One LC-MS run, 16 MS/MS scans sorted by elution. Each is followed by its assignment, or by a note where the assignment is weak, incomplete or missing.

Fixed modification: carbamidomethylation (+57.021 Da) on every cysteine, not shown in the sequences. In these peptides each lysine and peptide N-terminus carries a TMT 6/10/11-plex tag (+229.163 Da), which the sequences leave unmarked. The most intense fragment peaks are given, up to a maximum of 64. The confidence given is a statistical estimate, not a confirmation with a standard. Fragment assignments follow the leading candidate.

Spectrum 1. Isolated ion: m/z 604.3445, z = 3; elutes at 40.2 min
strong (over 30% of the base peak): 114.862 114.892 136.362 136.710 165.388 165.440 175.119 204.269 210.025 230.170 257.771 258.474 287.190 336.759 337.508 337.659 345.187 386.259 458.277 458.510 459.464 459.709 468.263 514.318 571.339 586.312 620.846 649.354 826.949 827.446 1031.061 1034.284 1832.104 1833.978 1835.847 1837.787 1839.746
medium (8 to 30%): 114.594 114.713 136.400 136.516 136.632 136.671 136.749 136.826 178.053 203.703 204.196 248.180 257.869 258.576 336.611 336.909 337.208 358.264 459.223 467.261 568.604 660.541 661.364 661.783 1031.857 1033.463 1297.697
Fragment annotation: y1 +R = 175.12, y3 +P(+15.99)G = 345.19, y10++ = 620.85, y11 +G = 1297.70, y11++ = 649.35, b1 +G = 287.19, b2 +V = 386.26, b3 +Q = 514.32, b4 +G = 571.34, a2 = 358.26, cleaved tag = 230.17
Candidates, best first:
1. GVQGP(+15.99)P(+15.99)GPTGKP(+15.99)GR (20%)
2. GVQGPP(+15.99)GP(+15.99)TGKP(+15.99)GR (20%)
3. anything else (60%)
The doubt is over which residue is modified.

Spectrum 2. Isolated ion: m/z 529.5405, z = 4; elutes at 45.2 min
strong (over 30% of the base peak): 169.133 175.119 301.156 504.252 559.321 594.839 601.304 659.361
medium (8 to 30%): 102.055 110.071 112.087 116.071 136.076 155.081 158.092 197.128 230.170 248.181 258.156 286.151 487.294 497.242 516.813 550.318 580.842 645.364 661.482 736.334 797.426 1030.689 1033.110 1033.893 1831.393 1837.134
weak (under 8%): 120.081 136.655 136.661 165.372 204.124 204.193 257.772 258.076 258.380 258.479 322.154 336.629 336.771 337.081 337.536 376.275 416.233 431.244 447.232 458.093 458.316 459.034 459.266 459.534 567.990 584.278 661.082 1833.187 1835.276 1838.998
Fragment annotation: y1 +R = 175.12, y4 +ASN = 447.23, y5 +G = 504.25, y6 +P = 601.30, y6++ = 301.16, y8 +PV = 797.43, b7++ = 487.29, b9++ +SG = 559.32, b10++ +A = 594.84, b11++ +E = 659.36, y1-NH3 = 158.09, y6-NH3 = 584.28, b9-H2O++ = 550.32, int. PG = 155.08, int. PV-CO = 169.13, int. PV = 197.13, Imm-E = 102.06, Imm-R-NH3 = 112.09, cleaved tag = 230.17
Candidates, best first:
1. KGGGGTGSGAEPVPGASNR selected as M+1 (90%)
Mods: only the fixed ones; Matched intensity: 60%; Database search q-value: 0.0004; Protein: Protein unc-119 homolog A (Unc119, Q9Z2R6); Position in protein: 5-23

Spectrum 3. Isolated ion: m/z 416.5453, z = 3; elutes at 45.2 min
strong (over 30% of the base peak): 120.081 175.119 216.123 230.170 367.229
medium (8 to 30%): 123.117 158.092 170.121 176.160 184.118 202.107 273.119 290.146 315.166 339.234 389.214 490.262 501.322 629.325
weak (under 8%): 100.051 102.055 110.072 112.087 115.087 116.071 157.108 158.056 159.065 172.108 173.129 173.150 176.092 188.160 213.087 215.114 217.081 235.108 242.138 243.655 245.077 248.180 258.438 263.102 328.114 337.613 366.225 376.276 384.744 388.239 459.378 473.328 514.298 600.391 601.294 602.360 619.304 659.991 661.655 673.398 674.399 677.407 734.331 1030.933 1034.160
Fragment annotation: y1 +R = 175.12, y2 +N(+0.98) = 290.15, y3 +V = 389.21, y4 +T = 490.26, y5 +E = 619.30, y6 +D = 734.33, b1 +H = 367.23, b1++ = 184.12, b2 +F = 514.30, b3 +D = 629.33, b3++ = 315.17, y1-H2O = 157.11, y1-NH3 = 158.09, y2-NH3 = 273.12, y5-H2O = 601.29, a1 = 339.23, int. DE-CO = 217.08, int. FD-CO = 235.11, int. DE = 245.08, int. FD = 263.10, Imm-E = 102.06, Imm-H = 110.07, Imm-R-NH3 = 112.09, Imm-F = 120.08, cleaved tag = 230.17
Candidates, best first:
1. HFDETVN(+0.98)R (99%)
Mods: deamidation on N7; Matched intensity: 59%; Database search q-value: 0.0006; Protein: Dolichyl-diphosphooligosaccharide--protein glycosyltransferase subunit 1 (Rpn1, Q91YQ5); Position in protein: 496-503

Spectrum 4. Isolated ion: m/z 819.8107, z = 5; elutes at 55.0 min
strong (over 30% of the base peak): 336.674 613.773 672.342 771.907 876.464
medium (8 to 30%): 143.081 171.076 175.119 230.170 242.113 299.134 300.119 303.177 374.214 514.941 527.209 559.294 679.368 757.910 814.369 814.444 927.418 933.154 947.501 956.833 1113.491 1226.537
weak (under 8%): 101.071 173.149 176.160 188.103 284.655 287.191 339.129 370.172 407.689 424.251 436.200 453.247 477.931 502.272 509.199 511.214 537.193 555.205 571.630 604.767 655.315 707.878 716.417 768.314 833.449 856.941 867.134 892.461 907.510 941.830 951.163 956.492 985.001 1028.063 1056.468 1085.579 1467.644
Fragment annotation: nothing assigned
Candidates, best first: no confident match

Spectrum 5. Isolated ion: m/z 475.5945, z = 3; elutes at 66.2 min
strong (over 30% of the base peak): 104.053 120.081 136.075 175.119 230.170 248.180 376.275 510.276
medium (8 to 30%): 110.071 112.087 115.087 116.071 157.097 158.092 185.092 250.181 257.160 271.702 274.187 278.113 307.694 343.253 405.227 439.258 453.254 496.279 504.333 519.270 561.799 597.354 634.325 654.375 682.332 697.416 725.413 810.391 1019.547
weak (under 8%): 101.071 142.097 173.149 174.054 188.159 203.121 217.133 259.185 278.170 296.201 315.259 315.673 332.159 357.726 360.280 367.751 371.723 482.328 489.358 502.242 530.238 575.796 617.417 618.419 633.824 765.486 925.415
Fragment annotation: y1 +R = 175.12, y2 +V = 274.19, y3 +M = 405.23, y4 +N = 519.27, y5 +Y = 682.33, y7 +GA = 810.39, y8 +D = 925.42, b1 +L = 343.25, b2++ +R = 250.18, b3++ +D = 307.69, b5++ +GA = 371.72, b6++ +Y = 453.25, b7 +N = 1019.55, b7++ = 510.28, b8++ +M = 575.80, y1-NH3 = 158.09, y2-NH3 = 257.16, y4-NH3 = 502.24, b2-NH3 = 482.33, b3-NH3 = 597.35, b4-NH3 = 654.38, b5-NH3 = 725.41, a1 = 315.26, int. YN = 278.11, Imm-M = 104.05, Imm-R-NH3 = 112.09, Imm-Y = 136.08, cleaved tag = 230.17
Candidates, best first:
1. LRDGAYNMVR selected as M+1 (99%)
Mods: only the fixed ones; Matched intensity: 61%; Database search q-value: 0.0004; Protein: Rho family-interacting cell polarization regulator 1 (Ripor1, Q68FE6); Position in protein: 152-161

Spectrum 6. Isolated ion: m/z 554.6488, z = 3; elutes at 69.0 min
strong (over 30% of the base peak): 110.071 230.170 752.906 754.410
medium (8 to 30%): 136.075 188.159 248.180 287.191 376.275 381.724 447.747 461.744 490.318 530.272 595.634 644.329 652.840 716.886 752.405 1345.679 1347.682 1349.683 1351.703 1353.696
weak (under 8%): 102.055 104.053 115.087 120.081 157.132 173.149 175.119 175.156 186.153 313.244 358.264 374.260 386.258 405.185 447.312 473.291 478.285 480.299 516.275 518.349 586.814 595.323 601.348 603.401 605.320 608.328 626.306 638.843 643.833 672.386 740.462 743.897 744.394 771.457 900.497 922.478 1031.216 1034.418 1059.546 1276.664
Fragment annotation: y1 +K = 376.28, y2 +N = 490.32, y3 +I = 603.40, y4 +H = 740.46, y8++ = 595.32, y9++ +S = 638.84, b1 +G = 287.19, b2 +V = 386.26, b3 +S = 473.29, b4 +Q = 601.35, b5 +A = 672.39, b6 +V = 771.46, b7 +E(+21.98) = 922.48, b8 +H = 1059.55, b8++ = 530.27, b9++ +I = 586.81, b10++ +N = 643.83, a2 = 358.26, Imm-H = 110.07, cleaved tag = 230.17
Candidates, best first:
1. GVSQAVEHINK and a sodium ion in place of a proton (+21.982 Da), position not fixed by the fragments (90%)

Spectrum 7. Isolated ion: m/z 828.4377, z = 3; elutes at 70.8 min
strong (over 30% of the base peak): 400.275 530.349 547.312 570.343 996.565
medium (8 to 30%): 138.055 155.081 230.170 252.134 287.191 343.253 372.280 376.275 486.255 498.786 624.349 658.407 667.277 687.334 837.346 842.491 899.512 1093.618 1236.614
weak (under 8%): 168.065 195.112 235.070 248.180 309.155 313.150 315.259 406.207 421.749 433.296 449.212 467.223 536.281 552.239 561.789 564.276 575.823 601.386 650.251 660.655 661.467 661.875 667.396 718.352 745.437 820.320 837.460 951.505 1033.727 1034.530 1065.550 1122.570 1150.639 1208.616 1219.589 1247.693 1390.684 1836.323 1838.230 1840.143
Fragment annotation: y1 +K = 376.28, y2 +G = 433.30, y3 +P = 530.35, y4 +A = 601.39, y5 +G = 658.41, y6 +S = 745.44, y7 +P = 842.49, y7++ = 421.75, y8 +G = 899.51, y9 +P = 996.57, y9++ = 498.79, y10 +P = 1093.62, y10++ = 547.31, y11 +G = 1150.64, y11++ = 575.82, y12 +P = 1247.69, y12++ = 624.35, b1 +G = 287.19, b2 +L = 400.28, b4 +P(+15.99)G = 570.34, b5 +P = 667.40, b7 +P(+15.99)G = 837.46, b8 +N = 951.51, b9 +N = 1065.55, b10 +G = 1122.57, b11 +N = 1236.61, b13 +PG = 1390.68, b11-NH3 = 1219.59, a2 = 372.28, a11 = 1208.62, int. GP = 155.08, int. PP = 195.11, int. PGP = 252.13, int. GPPG = 309.16, int. PSGA = 313.15, int. PGPPG = 406.21, int. PGPSGA = 467.22, int. P(+15.99)GPP(+15.99)GN = 552.24, cleaved tag = 230.17
Candidates, best first:
1. GLP(+15.99)GPP(+15.99)GNNGNPGPPGPSGAPGK (75%)
2. anything else (25%)

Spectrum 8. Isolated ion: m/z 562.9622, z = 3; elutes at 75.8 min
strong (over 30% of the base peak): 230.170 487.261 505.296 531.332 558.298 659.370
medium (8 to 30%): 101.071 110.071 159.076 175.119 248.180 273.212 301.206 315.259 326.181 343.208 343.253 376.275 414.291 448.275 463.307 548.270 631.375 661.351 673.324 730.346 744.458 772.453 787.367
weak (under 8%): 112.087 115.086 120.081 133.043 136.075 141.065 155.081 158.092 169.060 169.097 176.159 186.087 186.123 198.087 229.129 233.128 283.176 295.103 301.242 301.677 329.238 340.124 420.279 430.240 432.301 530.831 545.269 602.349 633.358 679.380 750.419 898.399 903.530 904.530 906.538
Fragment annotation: y1 +R = 175.12, y3 +PA = 343.21, y4 +S = 430.24, y5 +G = 487.26, y6 +A = 558.30, y7 +N(+0.98) = 673.32, y8 +G = 730.35, y9 +G = 787.37, b1 +A = 301.21, b2 +F = 448.28, b3 +G = 505.30, b4 +P = 602.35, b5 +G = 659.37, b6 +L = 772.45, y1-NH3 = 158.09, y2-NH3 = 229.13, y3-NH3 = 326.18, y10-NH3 = 898.40, a1 = 273.21, a2 = 420.28, a5 = 631.38, a6 = 744.46, int. GP = 155.08, int. PA = 169.10, int. QG = 186.09, Imm-Q = 101.07, Imm-R-NH3 = 112.09, Imm-F = 120.08, cleaved tag = 230.17
Candidates, best first:
1. AFGPGLQGGN(+0.98)AGSPAR (99%)
Mods: deamidation on N10; Matched intensity: 66%; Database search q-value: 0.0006; Protein: Filamin-A (Flna, Q8BTM8); Position in protein: 1072-1087

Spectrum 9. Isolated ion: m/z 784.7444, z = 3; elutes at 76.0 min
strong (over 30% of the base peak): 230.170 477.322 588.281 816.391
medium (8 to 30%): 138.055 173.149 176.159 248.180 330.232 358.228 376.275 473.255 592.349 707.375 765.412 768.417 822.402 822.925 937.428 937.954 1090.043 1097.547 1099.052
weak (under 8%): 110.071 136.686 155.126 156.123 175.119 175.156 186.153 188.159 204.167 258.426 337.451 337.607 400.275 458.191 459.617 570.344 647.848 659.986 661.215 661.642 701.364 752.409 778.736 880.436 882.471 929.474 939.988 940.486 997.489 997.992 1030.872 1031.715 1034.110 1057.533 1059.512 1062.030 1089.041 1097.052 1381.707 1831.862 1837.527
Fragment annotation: y1 +K = 376.28, y2 +T = 477.32, y3 +D = 592.35, y4 +D = 707.38, y5 +D = 822.40, y6 +D = 937.43, y7++ +K = 647.85, y9++ +LQ = 768.42, y11++ +LD = 882.47, y12++ +D = 939.99, b1 +Q = 358.23, b2 +D = 473.26, b3 +D = 588.28, b4 +L = 701.36, b5 +D = 816.39, b6 +L = 929.47, b7 +Q = 1057.53, b9++ +KD = 765.41, b10++ +D = 822.93, b11++ +D = 880.44, b12++ +D = 937.95, a1 = 330.23, precursor-NH3+++ = 778.74, cleaved tag = 230.17, y12++ M+1 = 940.49
Candidates, best first:
1. QDDLDLQKDDDDTK selected as M+1 (99%)
Mods: only the fixed ones; Matched intensity: 66%; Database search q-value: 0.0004; Protein: Telomeric repeat-binding factor 2-interacting protein 1 (Terf2ip, Q91VL8); Position in protein: 359-372

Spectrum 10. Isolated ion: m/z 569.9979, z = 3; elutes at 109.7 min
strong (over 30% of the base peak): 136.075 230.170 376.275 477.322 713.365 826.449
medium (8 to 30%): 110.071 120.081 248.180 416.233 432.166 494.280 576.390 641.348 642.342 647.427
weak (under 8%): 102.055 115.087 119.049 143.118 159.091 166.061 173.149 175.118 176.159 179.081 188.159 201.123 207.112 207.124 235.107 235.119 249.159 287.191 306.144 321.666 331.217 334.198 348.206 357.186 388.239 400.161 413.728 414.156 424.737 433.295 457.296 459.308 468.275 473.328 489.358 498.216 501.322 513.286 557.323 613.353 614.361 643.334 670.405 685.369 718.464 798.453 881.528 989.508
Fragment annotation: y1 +K = 376.28, y2 +T = 477.32, y3 +V = 576.39, y4 +A = 647.43, y5 +A = 718.46, y6 +Y = 881.53, b1 +G = 287.19, b2 +E = 416.23, b3 +P = 513.29, b5 +EA = 713.37, b6 +L = 826.45, b7 +Y = 989.51, y2-H2O = 459.31, a2 = 388.24, a5 = 685.37, a6 = 798.45, int. VT = 201.12, int. YA-CO = 207.11, int. YA = 235.11, int. YAA = 306.14, Imm-E = 102.06, Imm-Y = 136.08, cleaved tag = 230.17
Candidates, best first:
1. GEPEALYAAVTK selected as M+1 (99%)
Mods: only the fixed ones; Matched intensity: 61%; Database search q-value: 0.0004

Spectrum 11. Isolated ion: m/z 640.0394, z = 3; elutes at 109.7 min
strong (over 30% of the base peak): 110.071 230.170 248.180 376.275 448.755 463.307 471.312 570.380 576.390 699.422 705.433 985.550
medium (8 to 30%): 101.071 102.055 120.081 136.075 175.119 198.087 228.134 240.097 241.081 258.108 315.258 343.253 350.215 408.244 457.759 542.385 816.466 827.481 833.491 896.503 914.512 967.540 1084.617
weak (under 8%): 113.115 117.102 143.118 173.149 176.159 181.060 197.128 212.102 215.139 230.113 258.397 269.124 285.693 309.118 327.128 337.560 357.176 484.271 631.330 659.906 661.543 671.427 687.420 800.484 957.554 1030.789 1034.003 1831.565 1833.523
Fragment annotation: y1 +K = 376.28, y2 +S = 463.31, y3 +L = 576.39, y4 +E = 705.43, y5 +Q = 833.49, b1 +L = 343.25, b2 +Q = 471.31, b3 +V = 570.38, b4 +E = 699.42, b5 +Q = 827.48, b6 +S = 914.51, b7 +A = 985.55, b8 +V = 1084.62, y4-H2O = 687.42, y5-NH3 = 816.47, y5-H2O++ = 408.24, b6-H2O = 896.50, b7-H2O = 967.54, a1 = 315.26, a3 = 542.39, a4 = 671.43, a7 = 957.55, int. QV = 228.13, int. EQ-CO = 230.11, int. EQ-H2O = 240.10, int. EQ = 258.11, int. QVE = 357.18, Imm-Q = 101.07, Imm-E = 102.06, cleaved tag = 230.17
Candidates, best first:
1. LQVEQSAVQELSK selected as M+1 (99%)
Mods: only the fixed ones; Matched intensity: 67%; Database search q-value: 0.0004; Protein: Nesprin-1 (Syne1, Q6ZWR6); Position in protein: 6553-6565

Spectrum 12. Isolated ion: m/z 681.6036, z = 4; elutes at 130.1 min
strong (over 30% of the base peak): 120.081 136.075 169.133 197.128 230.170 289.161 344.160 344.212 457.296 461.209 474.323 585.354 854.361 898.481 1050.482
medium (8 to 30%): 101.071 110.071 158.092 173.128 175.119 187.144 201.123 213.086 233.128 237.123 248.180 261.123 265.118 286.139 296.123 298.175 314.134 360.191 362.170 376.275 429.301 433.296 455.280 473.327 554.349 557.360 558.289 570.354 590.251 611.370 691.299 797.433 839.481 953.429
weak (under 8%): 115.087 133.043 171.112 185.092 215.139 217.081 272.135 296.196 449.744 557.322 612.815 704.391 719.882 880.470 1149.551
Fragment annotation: y1 +R = 175.12, y3 +GG = 289.16, y5 +GD = 461.21, y6 +E = 590.25, y7 +T = 691.30, y8 +Y = 854.36, y9 +V = 953.43, y10 +P = 1050.48, y11 +V = 1149.55, b1 +N = 344.21, b2 +L = 457.30, b3 +Q = 585.35, b5 +PD = 797.43, b6 +T = 898.48, y1-NH3 = 158.09, y3-NH3 = 272.14, b6-H2O = 880.47, a2 = 429.30, a3 = 557.36, int. VP-CO = 169.13, int. TV-CO = 173.13, int. PD-CO = 185.09, int. TI-CO = 187.14, int. VP = 197.13, int. TV = 201.12, int. PD = 213.09, int. TI = 215.14, int. DT = 217.08, int. PY-CO = 233.13, int. YT-CO = 237.12, int. PY = 261.12, int. YT = 265.12, int. PDT-H2O = 296.12, int. VVP = 296.20, int. PDT = 314.13, int. TPY-H2O = 344.16, int. PVY = 360.19, int. TPY = 362.17, Imm-Q = 101.07, Imm-Y = 136.08, cleaved tag = 230.17
Candidates, best first:
1. NLQPDTPYTITVVPVYTEGDGGR selected as M+2 (99%)
Mods: only the fixed ones; Matched intensity: 77%; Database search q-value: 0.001; Protein: Collagen alpha-1(XII) chain (Col12a1, Q60847); Position in protein: 1904-1926

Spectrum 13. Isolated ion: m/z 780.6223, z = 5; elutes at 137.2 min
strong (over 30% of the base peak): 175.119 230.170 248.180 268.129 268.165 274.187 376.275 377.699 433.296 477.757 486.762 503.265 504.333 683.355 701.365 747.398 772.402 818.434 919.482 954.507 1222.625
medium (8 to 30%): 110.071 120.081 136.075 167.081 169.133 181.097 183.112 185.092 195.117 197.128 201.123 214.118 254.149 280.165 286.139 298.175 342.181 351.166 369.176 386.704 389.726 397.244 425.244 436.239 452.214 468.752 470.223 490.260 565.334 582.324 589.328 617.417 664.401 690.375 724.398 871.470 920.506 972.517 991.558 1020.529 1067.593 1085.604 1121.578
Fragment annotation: y1 +R = 175.12, y2 +V = 274.19, y4 +SE = 490.26, y5 +V = 589.33, y6 +T = 690.38, y7 +G = 747.40, y8 +A = 818.43, y9 +T = 919.48, y10 +T = 1020.53, y11 +T = 1121.58, y12 +T = 1222.63, b3 +DSA = 503.27, b5 +PT = 701.37, b6 +A = 772.40, b7 +V = 871.47, b8 +T = 972.52, b9 +I = 1085.60, b5-H2O = 683.36, b8-H2O = 954.51, b9-H2O = 1067.59, int. AAA = 214.12, int. PST-H2O = 268.13, int. PVA = 268.17, int. PTV-H2O = 280.17, int. PST = 286.14, int. PTV = 298.18, int. PTVV = 397.24, int. PVAPTV = 565.33, int. PTVVNA = 582.32, cleaved tag = 230.17
Candidates, best first:
1. DSAPTAVTIPVAPTVVNAAAPSTTTLTTTTAGTVSEVR selected as M+1 (85%)
2. anything else (15%)
Mods: only the fixed ones; Matched intensity: 51%; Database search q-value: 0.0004; Protein: Protein phosphatase 1 regulatory subunit 12A (Ppp1r12a, Q9DBR7); Position in protein: 624-661

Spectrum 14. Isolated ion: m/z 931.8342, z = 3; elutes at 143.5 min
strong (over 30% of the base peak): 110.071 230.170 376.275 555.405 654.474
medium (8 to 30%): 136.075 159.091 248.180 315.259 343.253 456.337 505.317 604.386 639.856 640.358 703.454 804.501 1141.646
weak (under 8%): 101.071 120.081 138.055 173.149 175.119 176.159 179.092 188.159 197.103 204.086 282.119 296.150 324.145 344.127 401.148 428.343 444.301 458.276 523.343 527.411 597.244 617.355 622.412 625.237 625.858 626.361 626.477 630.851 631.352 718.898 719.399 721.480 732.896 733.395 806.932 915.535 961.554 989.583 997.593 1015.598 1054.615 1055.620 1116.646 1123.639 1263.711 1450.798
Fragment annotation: y1 +K = 376.28, y2 +E = 505.32, y3 +V = 604.39, y4 +V = 703.45, y5 +T = 804.50, b1 +L = 343.25, b2 +L = 456.34, b3 +V = 555.41, b4 +V = 654.47, b7 +PMD = 997.59, b8 +G = 1054.62, b9 +S = 1141.65, b10++ +H = 639.86, b11++ +W = 732.90, y6-NH3 = 915.54, y7-CH4SO = 1015.60, y8-CH4SO = 1116.65, y9-CH4SO = 1263.71, b9-H2O = 1123.64, b10-H2O++ = 630.85, a1 = 315.26, a2 = 428.34, a3 = 527.41, a4 = 626.48, int. GSH = 282.12, int. HW-CO = 296.15, int. HW = 324.15, int. PMD = 344.13, int. PMDG = 401.15, int. PMDGSH = 625.24, Imm-Q = 101.07, Imm-H = 110.07, Imm-F = 120.08, Imm-W = 159.09, cleaved tag = 230.17, b10-H2O++ M+1 = 631.35, b10++ M+1 = 640.36, b11++ M+1 = 733.40, b8 M+1 = 1055.62
Candidates, best first:
1. LLVVPMDGSHWFTM(+15.99)QTVVEK selected as M+2 (98%)
Mods: oxidation on M14; Matched intensity: 82%; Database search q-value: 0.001

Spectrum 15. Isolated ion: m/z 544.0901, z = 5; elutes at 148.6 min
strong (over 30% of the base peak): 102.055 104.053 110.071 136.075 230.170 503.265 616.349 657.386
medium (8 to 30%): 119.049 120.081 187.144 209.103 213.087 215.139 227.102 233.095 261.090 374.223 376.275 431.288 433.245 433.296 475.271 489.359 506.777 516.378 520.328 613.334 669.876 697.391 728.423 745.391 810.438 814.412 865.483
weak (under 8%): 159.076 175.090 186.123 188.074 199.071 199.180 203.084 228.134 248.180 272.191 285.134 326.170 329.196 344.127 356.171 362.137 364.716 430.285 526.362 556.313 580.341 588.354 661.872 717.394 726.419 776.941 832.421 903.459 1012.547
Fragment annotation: y1 +K = 376.28, y2 +G = 433.30, y3 +S = 520.33, y4 +H = 657.39, y4++ = 329.20, y5 +A = 728.42, y5++ = 364.72, y6 +H = 865.48, y6++ = 433.25, y7 +F = 1012.55, y7++ = 506.78, y8++ +V = 556.31, y9++ +N = 613.33, y10++ +I = 669.88, y11++ +L = 726.42, y12++ +T = 776.94, b2 +GS = 374.22, b3 +E = 503.27, b4 +L = 616.35, b5 +E = 745.39, b6 +S = 832.42, b7 +A = 903.46, b6-H2O = 814.41, a3 = 475.27, a4 = 588.35, a5 = 717.39, int. SA = 159.08, int. AM-CO = 175.09, int. TL-CO = 187.14, int. AM = 203.08, int. HA = 209.10, int. TL = 215.14, int. IN = 228.13, int. ME-CO = 233.10, int. ME = 261.09, int. FH = 285.13, int. MET-H2O = 344.13, int. FHA = 356.17, int. MET = 362.14, Imm-E = 102.06, Imm-M = 104.05, Imm-H = 110.07, Imm-F = 120.08, cleaved tag = 230.17
Candidates, best first:
1. GSELESAMETLINVFHAHSGK selected as M+1 (99%)
Mods: only the fixed ones; Matched intensity: 73%; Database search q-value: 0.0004; Protein: Protein S100 (S100a1, Q91V77); Position in protein: 2-22

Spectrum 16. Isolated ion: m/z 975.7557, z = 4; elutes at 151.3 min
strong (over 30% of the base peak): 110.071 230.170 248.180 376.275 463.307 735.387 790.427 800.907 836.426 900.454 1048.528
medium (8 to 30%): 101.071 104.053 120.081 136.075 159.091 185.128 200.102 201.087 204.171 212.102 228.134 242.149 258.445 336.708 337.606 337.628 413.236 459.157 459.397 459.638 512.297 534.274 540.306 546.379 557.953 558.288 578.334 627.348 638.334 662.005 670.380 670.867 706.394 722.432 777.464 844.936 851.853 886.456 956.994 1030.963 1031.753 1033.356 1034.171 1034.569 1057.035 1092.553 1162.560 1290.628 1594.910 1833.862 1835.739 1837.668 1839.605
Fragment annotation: y1 +K = 376.28, y2 +S = 463.31, y3 +D = 578.33, y4 +Q = 706.39, y7 +PNM = 1048.53, y8 +N = 1162.56, y10 +GA = 1290.63, b5++ = 512.30, b7++ +VM = 627.35, b8++ +S = 670.87, b9++ +E = 735.39, b10++ +M = 800.91, b11++ +A = 836.43, b12++ +Q = 900.45, b13++ +I = 956.99, b15++ +AE = 1057.04, b16++ +A = 1092.55, int. IA = 185.13, int. AQ = 200.10, int. AE = 201.09, int. NP = 212.10, int. QI = 242.15, Imm-Q = 101.07, Imm-M = 104.05, Imm-Y = 136.08, cleaved tag = 230.17
Candidates, best first:
1. KYSADVMSEMAQIAEALLQAGANPNMQDSK selected as M+1 (98%)
Mods: only the fixed ones; Matched intensity: 55%; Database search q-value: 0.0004; Protein: Rabankyrin-5 (Ankfy1, Q810B6); Position in protein: 337-366

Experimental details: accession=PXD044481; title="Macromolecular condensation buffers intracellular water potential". Sample species: Mus musculus. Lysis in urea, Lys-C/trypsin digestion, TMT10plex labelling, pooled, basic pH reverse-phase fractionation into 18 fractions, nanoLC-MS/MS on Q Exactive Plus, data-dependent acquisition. Experimental condition: material: primary lung fibroblasts; tmt channels: control, hypoosmotic, hyperosmotic, low temperature, high temperature (duplicates) mixed in one run. Protease: trypsin. Fragmented by HCD.